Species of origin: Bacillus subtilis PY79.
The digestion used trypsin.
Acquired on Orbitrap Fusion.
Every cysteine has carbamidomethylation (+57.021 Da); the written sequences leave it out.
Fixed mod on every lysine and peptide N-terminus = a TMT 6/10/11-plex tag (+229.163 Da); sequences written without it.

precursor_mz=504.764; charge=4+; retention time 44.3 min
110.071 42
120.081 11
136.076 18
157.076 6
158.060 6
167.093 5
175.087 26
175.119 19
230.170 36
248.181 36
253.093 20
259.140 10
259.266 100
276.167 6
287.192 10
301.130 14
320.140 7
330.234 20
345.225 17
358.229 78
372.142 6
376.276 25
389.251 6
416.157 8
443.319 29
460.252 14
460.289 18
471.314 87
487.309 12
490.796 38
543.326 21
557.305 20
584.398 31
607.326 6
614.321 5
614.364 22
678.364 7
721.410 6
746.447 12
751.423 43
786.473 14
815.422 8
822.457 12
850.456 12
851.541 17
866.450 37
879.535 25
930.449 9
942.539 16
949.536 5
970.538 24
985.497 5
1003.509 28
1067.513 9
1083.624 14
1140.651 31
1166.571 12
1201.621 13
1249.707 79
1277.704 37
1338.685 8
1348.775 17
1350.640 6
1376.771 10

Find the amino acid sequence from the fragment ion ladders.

The precursor has m/z 504.764 and charge 4+, which gives a neutral mass of 2015.027 Da.

y ladder, read from the C-terminal end, beginning with water plus a proton (19.018):
y1 175.119: +156.101 = R
y2 276.167: +101.048 = T
y3 389.251: +113.084 = L/I
y4 460.289: +71.038 = A
y5 607.326: +147.037 = M(+15.99)
y6 678.364: +71.038 = A
y7 815.422: +137.058 = H
y8 930.449: +115.027 = D
y9 1067.513: +137.064 = H
Subtracting the last y ion from MH+: 948.52 = a gap of unknown composition

In the b series, reading runs from the N-terminus and begins at a proton (1.007):
b1 287.192: +286.185 = G with the terminal +229.16
b2 358.229: +71.037 = A
b3 471.314: +113.085 = L/I
b4 584.398: +113.084 = L/I
b? 786.473: +202.075 = a gap, perhaps A + M, or D + S
b? 949.536: +163.063 = Y
b? 1201.621: +252.085 = a gap, perhaps D + H
b? 1338.685: +137.064 = H

Result: GALL<gap 202.075>YHDHAM[Oxidation]ALTR, incomplete where a mass is shown. Any L could be I.

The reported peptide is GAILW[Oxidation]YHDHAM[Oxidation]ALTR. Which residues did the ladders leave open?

202.075 Da is W[Oxidation], whose residues add up to 202.074.
Its calculated mass is 2015.025 Da, and the precursor gives 2015.027.

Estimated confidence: 90%
Ion assignments:
* 110.071 = H immonium
* 136.076 = Y immonium
* 175.119 = y1
* 230.170 = intact tag
* 259.140 = y2-NH3
* 276.167 = y2
* 287.192 = b1
* 330.234 = a2
* 358.229 = b2
* 389.251 = y3
* 416.157 = internal YHD
* 443.319 = a3
* 460.289 = y4
* 471.314 = b3
* 543.326 = y5-CH4SO
* 584.398 = b4
* 607.326 = y5
* 614.364 = y6-CH4SO
* 678.364 = y6
* 751.423 = y7-CH4SO
* 786.473 = b5
* 815.422 = y7
* 866.450 = y8-CH4SO
* 930.449 = y8
* 949.536 = b6
* 1003.509 = y9-CH4SO
* 1067.513 = y9
* 1166.571 = y10-CH4SO
* 1201.621 = b8
* 1338.685 = b9